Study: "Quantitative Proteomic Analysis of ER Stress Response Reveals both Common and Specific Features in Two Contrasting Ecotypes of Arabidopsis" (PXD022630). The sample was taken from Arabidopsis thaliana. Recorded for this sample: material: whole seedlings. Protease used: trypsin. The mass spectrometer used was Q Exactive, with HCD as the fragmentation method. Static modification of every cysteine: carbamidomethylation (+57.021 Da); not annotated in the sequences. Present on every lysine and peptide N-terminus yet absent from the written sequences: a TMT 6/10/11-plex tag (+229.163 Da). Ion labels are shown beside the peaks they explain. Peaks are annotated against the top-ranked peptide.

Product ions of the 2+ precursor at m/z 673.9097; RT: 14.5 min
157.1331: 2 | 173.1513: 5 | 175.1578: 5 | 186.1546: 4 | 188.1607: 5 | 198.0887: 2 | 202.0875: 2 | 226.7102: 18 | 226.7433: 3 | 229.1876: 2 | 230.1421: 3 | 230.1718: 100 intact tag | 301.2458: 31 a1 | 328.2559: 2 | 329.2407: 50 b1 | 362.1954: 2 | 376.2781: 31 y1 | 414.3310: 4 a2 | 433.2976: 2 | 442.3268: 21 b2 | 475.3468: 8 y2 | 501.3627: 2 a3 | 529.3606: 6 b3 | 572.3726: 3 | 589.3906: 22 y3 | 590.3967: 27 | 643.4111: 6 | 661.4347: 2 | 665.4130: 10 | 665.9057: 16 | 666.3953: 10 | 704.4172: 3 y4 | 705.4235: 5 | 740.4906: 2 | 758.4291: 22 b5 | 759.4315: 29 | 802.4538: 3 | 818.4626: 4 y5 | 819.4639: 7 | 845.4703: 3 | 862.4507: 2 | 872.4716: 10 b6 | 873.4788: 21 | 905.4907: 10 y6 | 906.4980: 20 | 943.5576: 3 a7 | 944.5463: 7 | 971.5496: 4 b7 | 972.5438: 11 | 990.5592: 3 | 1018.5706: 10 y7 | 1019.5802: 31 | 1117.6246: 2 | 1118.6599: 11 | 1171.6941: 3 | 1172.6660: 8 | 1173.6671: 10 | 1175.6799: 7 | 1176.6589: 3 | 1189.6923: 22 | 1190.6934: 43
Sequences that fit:
1) VLSNDNVK (almost certain)
Modified residues: only the fixed ones
Formula: C53[13C]8H105N13[15N]2O18
Monoisotopic mass: 1345.7971 Da
Error: +5.7 ppm
Share of listed intensity explained: 47%
Bond coverage: 7 of 7
Organism: Arabidopsis thaliana